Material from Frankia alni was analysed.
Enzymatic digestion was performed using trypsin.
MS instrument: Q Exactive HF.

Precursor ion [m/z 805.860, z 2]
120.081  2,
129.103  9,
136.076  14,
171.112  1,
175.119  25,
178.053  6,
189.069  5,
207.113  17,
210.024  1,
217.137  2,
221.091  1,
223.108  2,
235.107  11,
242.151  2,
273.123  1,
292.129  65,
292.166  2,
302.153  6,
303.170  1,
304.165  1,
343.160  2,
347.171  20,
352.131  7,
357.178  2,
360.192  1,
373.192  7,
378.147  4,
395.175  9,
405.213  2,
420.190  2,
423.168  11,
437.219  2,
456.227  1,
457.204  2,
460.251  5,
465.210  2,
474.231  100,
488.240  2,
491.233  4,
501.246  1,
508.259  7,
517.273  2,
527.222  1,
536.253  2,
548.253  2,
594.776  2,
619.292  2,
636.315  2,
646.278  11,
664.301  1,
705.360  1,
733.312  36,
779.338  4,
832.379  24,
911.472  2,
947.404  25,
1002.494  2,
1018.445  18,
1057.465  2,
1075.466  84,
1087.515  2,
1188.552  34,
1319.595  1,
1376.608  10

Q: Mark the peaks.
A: 474.23: y4, 1075.47: y11, 292.13: b3, 733.31: y7, 1188.55: y12, 947.40: y9, 175.12: y1, 832.38: y8, 1018.45: y10, 207.11: a2, 136.08: imm(Y), 423.17: b4, 235.11: b2, 646.28: y6, 1376.61: y14, 395.18: a4, 373.19: internal-MLGA, 508.26: a5, 352.13: internal-YGM, 302.15: internal-GML, 189.07: internal-GM, 779.34: b8, 594.78: y12(2+), 536.25: b5, 457.20: y4-NH3, 242.15: internal-LGA, 1057.47: y11-H2O, 357.18: internal-LGAD, 343.16: internal-GADV, 273.12: y2-NH3, 1319.60: y13, 171.11: internal-LG, 221.09: internal-YG

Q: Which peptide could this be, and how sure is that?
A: AYGMLGADVSGDPSDR
ID confidence: very strong

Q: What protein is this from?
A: Anti-oxydant protein, AhpC/TSA family (FRAAL0302, Q0RTW8), residues 107 to 122.